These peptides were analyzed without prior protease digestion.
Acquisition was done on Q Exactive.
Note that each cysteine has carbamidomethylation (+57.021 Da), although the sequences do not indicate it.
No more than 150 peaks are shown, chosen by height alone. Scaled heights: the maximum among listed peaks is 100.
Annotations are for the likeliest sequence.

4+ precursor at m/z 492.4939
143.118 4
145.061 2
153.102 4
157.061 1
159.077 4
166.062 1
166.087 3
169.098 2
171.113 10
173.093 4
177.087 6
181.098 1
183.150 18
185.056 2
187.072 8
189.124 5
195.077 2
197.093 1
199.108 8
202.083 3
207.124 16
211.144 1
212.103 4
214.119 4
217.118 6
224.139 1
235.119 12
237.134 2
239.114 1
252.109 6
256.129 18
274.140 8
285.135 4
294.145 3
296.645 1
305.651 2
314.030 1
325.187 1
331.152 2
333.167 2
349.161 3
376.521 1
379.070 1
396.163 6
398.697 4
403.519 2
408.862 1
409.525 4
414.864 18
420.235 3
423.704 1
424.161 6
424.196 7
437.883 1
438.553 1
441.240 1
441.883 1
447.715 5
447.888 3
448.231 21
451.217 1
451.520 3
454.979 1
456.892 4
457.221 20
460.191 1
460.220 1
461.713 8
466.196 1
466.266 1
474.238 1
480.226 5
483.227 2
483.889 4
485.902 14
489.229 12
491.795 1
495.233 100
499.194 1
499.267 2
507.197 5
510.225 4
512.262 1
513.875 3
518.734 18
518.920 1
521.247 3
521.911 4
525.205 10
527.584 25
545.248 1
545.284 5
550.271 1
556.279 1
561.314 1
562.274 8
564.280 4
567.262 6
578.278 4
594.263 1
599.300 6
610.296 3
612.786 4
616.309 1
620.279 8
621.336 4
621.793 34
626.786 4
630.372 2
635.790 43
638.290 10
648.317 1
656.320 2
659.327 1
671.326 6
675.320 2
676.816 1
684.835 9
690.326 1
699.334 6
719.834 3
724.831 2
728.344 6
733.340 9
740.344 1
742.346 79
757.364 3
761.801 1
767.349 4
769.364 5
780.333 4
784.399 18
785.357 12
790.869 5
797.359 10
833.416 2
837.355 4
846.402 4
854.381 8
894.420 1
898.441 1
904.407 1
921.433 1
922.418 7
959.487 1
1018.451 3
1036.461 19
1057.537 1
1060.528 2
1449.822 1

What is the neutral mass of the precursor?
It is 1965.946 Da, since (m/z − 1.00728) × 4 gives that value.

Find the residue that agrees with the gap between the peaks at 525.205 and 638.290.
Observed difference: 113.085. Matching residue: leucine or isoleucine (L/I). Residue mass: 113.084.

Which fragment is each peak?
495.233 (b13+++), 742.346 (b13++), 635.790 (b11++), 527.584 (b14+++), 448.231 (internal NPHV), 457.221 (b12+++), 1036.461 (b9+), 256.129 (y3-H2O+), 518.734 (b9++), 183.150 (internal PL-CO), 207.124 (internal PH-CO), 235.119 (internal PH), 785.357 (b7+), 638.290 (b6+), 171.113 (internal PT-CO), 525.205 (b5+), 733.340 (b13-H2O++), 199.108 (internal PT), 620.279 (b6-H2O+), 461.713 (b8++), 274.140 (y3+), 424.196 (b11+++), 922.418 (b8+), 567.262 (b10++), 177.087 (y2+), 252.109 (internal NH), 396.163 (a4+), 424.161 (b4+), 790.869 (b14++), 507.197 (b5-H2O+), 545.284 (internal PHVNP), 214.119 (internal VN), 626.786 (b11-H2O++), 767.349 (b7-H2O+), 212.103 (internal NP), 510.225 (b9-NH3++), 285.135 (internal FH), 159.077 (y2-H2O+), 757.364 (a7+), 610.296 (a6+), 349.161 (internal HNP), 1018.451 (b9-H2O+), 656.320 (precursor+++), 237.134 (internal HV), 145.061 (a2+), 499.267 (internal HTLF), 325.187 (internal NPL), 676.816 (b12-NH3++), 211.144 (internal PL), 181.098 (internal PT-H2O), 466.266 (y5-H2O+), 894.420 (a8+), 512.262 (internal LFHN), 904.407 (b8-H2O+), 239.114 (internal HT)

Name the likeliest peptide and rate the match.
1) DGNHTLFHNPHVNPLPTG [99%]

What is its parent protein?
Cytochrome c oxidase subunit 6A1, mitochondrial (Cox6a1, P43024, Mus musculus), residues 90 to 107 (other genes whose proteins hold it: 1).

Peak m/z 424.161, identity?
What appears at m/z 424.161 is b4+, namely the first 4 residues (DGNH), charge 1+.

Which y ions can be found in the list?
y2 and y3.